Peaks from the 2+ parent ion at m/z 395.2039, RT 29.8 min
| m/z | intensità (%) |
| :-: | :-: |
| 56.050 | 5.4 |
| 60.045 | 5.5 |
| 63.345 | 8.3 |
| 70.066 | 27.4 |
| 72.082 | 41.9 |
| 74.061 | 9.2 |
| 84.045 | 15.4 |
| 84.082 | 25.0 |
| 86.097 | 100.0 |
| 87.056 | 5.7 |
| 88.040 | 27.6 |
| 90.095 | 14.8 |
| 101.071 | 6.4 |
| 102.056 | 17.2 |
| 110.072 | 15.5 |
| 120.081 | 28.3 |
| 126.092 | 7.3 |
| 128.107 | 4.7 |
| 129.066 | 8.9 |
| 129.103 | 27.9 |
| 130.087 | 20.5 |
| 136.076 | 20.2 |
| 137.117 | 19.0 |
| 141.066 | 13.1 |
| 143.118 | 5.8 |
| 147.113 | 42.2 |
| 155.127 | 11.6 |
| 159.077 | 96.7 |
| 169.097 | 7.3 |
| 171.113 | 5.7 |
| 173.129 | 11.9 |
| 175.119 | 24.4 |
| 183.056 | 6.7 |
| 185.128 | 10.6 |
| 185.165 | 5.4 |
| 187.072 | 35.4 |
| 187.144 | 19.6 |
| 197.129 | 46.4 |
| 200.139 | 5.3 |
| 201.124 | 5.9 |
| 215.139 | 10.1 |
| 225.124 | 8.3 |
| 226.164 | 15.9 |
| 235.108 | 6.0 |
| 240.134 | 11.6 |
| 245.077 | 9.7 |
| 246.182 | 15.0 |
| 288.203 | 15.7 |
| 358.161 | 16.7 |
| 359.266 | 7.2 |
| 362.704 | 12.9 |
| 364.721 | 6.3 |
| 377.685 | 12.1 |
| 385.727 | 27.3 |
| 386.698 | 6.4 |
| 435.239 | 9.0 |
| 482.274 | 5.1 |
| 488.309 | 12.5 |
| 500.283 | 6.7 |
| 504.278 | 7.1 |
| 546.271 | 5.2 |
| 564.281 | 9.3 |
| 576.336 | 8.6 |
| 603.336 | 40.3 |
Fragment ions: 72.082 immonium V, 84.045 immonium E-H2O, 84.082 immonium K-NH3, 86.097 immonium L/I, 88.040 a1, 102.056 immonium E, 129.103 y1-H2O, 130.087 y1-NH3, 147.113 y1, 159.077 a2, 187.072 b2, 246.182 y2, 358.161 internal DEL, 359.266 y3, 488.309 y4, 603.336 y5
Top hit: N(deam)ADELVK
Est. probability: 98%
Close rivals: none in contention
Mods: deamidation on N1; Molecular formula: C33H56N8O14; Mass error: +2.1 ppm; Share of listed intensity explained: 49%; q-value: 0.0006; Neutral mass: 788.393 Da; Order not fixed by the main ion series: N1-A2

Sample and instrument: Sample: Drosophila melanogaster. Experimental condition: strain: S2R+; material: cells; silac mix: Hakai knockdown (heavy) vs lacZ control knockdown (light), forward. The peptides result from digestion with trypsin. Instrument: Q Exactive Plus (fragmentation by HCD).